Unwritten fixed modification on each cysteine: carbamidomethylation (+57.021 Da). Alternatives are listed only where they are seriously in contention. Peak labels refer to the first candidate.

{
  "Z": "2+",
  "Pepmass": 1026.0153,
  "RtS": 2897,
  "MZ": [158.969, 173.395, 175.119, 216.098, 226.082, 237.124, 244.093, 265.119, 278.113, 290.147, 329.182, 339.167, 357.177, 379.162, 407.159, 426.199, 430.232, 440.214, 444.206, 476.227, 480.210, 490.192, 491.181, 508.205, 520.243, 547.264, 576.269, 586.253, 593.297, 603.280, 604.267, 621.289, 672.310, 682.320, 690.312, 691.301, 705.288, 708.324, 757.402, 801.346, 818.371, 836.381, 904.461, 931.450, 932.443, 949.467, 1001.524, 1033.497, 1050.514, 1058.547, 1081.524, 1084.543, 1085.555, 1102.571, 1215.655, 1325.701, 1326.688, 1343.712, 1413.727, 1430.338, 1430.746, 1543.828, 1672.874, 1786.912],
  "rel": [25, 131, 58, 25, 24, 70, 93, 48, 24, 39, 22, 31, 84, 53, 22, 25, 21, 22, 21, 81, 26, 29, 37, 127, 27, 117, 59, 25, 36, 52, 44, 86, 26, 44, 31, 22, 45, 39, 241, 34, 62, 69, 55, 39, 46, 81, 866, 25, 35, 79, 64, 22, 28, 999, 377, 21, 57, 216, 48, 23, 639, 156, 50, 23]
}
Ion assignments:
mz,ion
175.119,y(1)
216.098,int SQ
226.082,int NE-H2O
237.124,a(2)
244.093,int NE
265.119,b(2)
278.113,int YN
290.147,y(2)
329.182,int LSQ
339.167,int NEL-H2O
357.177,int NEL
379.162,b(3)
407.159,int YNE
430.232,int SQIT
476.227,y(3)
480.210,a(4)
490.192,b(4)-H2O
491.181,b(4)-NH3
508.205,b(4)
520.243,int YNEL
547.264,y(4)
593.297,a(5)
603.280,b(5)-H2O
604.267,b(5)-NH3
621.289,b(5)
690.312,b(6)-H2O
691.301,b(6)-NH3
708.324,b(6)
757.402,y(6)
818.371,b(7)-H2O
836.381,b(7)
931.450,b(8)-H2O
932.443,b(8)-NH3
949.467,b(8)
1001.524,y(8)
1050.514,b(9)
1102.571,y(9)
1215.655,y(10)
1325.701,y(11)-H2O
1326.688,y(11)-NH3
1343.712,y(11)
1413.727,y(12)-NH3
1430.746,y(12)
1543.828,y(13)
1672.874,y(14)
1786.912,y(15)
Putative IDs:
* TYNELSQITPFPIAWDR 0.99
Elemental formula: C95H139N23O28
Error: +0.0 ppm
Cleavages seen: 13 of 16
Taxon: Ferrimicrobium acidiphilum
Peptide ends: one end was not made by the enzyme
Order taken from the database: T1-Y2, P10-F11, P12-I13

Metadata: The sample comes from Ferrimicrobium acidiphilum DSM 19497. Digestion protease: trypsin. Acquisition details: instrument Orbitrap Fusion, fragmentation HCD.